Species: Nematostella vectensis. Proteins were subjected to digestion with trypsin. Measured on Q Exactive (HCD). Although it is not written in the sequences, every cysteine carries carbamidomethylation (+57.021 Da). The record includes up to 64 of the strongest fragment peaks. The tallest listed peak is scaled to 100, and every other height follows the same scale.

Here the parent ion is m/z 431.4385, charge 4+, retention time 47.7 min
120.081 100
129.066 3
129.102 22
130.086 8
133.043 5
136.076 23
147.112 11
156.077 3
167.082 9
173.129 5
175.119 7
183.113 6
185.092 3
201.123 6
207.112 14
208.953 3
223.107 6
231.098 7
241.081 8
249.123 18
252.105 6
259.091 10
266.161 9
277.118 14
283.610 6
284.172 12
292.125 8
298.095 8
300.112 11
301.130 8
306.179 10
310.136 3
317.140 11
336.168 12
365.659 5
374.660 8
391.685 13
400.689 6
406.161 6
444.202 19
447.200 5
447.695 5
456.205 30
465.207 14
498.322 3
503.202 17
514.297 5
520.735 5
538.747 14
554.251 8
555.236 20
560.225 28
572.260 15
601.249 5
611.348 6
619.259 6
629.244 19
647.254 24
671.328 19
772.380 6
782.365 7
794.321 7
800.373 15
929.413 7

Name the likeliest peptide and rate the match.
CRADGSFEEVQCHK - confident

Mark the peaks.
immonium F	120.081
y7-H2O++	456.205
b5	560.225
b6	647.254
y1-H2O	129.102
y4-NH3	555.236
y3	444.202
b6-H2O	629.244
y5	671.328
internal FE-CO	249.123
b4	503.202
y4	572.260
y6	800.373
y7++	465.207
internal FE	277.118
y8++	538.747
y6-H2O++	391.685
y2	284.172
y5++	336.168
b2-NH3	300.112
y1	147.112
b2	317.140
internal EE	259.091
y2-H2O	266.161
internal CH	298.095
y1-NH3	130.086
y4-H2O	554.251
internal EE-H2O	241.081
internal EE-CO	231.098
y7	929.413
b7	794.321
y6-H2O	782.365
b4++	252.105
internal FEE	406.161
a6	619.259
y6++	400.689
a1	133.043